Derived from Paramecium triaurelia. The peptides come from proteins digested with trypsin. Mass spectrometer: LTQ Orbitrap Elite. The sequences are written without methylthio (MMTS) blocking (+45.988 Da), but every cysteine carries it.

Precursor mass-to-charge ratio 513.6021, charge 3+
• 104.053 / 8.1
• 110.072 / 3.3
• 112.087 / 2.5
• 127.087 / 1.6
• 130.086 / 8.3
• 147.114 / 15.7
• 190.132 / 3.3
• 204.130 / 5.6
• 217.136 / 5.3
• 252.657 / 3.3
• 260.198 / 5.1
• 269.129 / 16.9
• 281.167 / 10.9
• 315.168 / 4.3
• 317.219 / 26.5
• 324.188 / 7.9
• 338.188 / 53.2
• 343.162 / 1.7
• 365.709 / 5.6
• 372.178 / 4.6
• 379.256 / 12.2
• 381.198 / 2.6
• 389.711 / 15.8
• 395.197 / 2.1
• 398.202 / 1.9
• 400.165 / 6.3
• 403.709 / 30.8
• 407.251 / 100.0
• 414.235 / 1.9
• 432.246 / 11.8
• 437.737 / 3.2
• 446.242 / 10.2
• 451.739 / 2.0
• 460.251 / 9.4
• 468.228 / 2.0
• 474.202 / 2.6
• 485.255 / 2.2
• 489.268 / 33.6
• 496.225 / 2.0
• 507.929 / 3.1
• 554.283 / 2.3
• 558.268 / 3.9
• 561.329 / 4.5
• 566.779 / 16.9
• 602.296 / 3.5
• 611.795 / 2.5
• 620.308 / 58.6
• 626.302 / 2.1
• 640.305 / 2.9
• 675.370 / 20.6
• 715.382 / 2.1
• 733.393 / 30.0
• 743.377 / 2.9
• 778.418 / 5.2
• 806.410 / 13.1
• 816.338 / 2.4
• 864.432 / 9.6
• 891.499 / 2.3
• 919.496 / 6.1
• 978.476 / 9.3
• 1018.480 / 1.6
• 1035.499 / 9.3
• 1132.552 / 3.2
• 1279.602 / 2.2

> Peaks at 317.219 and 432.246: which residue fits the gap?
Between the peaks lies a gap of 115.027, matching asparagine (N) with deamidation, for which the residue mass is 115.027.

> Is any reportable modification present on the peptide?
Yes, it carries deamidation on N11.

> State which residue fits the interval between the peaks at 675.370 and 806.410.
The gap equals 131.040 and corresponds to methionine (M), which has a residue mass of 131.040.

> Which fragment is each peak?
{"immonium M": 104.053, "immonium H": 110.072, "immonium R-NH3": 112.087, "b2-NH3++": 127.087, "y1-NH3": 130.086, "y1": 147.114, "b3++": 204.130, "b4++": 252.657, "y2": 260.198, "b5++": 281.167, "y3": 317.219, "b6++": 338.188, "int GN(deam)GL": 343.162, "a3": 379.256, "b7-NH3++": 395.197, "int PGNM": 400.165, "b7++": 403.709, "b3": 407.251, "y4-H2O": 414.235, "y4": 432.246, "b8-NH3++": 451.739, "b8++": 460.251, "y5": 489.268, "p-NH3+++": 507.929, "b10++": 554.283, "y11-NH3++": 558.268, "b5": 561.329, "y11++": 566.779, "b11++": 611.795, "y6": 620.308, "b12++": 640.305, "b6": 675.370, "y7": 733.393, "a7": 778.418, "b7": 806.410, "y8": 864.432, "a8": 891.499, "b8": 919.496, "y9": 978.476, "y10-NH3": 1018.480, "y10": 1035.499, "y11": 1132.552, "b12": 1279.602}

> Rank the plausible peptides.
RIHPGNMLMGN(deam)GLK
Reliability: 99%

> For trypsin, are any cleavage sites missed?
Yes, 1: after R1.

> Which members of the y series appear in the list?
y1, y2, y3, y4, y5, y6, y7, y8, y9, y10 and y11.

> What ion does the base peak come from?
It is b3 at m/z 407.251: the first 3 residues (RIH), charge 1+.

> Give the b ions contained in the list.
b3, b4, b5, b6, b7, b8, b10, b11 and b12.